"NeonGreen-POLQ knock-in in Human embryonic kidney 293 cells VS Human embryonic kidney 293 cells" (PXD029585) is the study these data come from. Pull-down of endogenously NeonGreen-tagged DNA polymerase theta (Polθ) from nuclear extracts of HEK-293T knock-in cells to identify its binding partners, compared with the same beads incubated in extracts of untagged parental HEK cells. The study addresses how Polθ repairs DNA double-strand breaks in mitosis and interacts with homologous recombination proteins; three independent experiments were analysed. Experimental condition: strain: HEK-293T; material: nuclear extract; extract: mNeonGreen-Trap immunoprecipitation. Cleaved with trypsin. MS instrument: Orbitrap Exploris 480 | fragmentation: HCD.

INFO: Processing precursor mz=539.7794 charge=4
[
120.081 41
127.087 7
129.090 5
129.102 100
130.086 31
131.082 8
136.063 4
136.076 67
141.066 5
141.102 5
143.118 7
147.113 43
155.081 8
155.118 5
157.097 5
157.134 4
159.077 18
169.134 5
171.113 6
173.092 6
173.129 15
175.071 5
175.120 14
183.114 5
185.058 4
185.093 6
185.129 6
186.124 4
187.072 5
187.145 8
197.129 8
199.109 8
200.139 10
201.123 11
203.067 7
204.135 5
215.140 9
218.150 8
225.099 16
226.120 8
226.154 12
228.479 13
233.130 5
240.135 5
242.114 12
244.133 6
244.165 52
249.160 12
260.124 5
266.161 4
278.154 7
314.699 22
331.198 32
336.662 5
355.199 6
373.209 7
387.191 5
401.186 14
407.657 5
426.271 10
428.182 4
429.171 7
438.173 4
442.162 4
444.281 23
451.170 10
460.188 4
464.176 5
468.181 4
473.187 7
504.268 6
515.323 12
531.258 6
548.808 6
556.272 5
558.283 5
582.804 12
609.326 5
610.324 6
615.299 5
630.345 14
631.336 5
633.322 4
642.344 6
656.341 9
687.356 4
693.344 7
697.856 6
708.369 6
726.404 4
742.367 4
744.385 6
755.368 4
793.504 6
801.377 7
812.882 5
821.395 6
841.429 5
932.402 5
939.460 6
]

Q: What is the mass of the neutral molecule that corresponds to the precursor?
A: Neutral mass = 4 × (m/z − 1.00728) = 2155.088 Da.

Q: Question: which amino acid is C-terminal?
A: Lysine, i.e. K.

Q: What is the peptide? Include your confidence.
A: ASTLVHKPQSDFTNDALSPK - 99%

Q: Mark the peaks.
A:
mz,ion
120.081,immonium F
129.102,y1-H2O+
130.086,y1-NH3+
131.082,a2+
141.066,b2-H2O+
147.113,y1+
157.097,y3-H2O++
159.077,b2+
226.154,y2-H2O+
242.114,b3-H2O+
244.165,y2+
249.160,y5-H2O++
260.124,b3+
331.198,y3+
355.199,b4-H2O+
373.209,b4+
426.271,y4-H2O+
444.281,y4+
515.323,y5+
582.804,b11++
630.345,y6+
656.341,b12++
697.856,b13-H2O++
744.385,y7+
755.368,b14-NH3++
812.882,b15-NH3++
821.395,b15++

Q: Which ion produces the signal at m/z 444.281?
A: The peak at m/z 444.281 is assigned to y4+, which represents the last 4 residues (LSPK), charge 1+.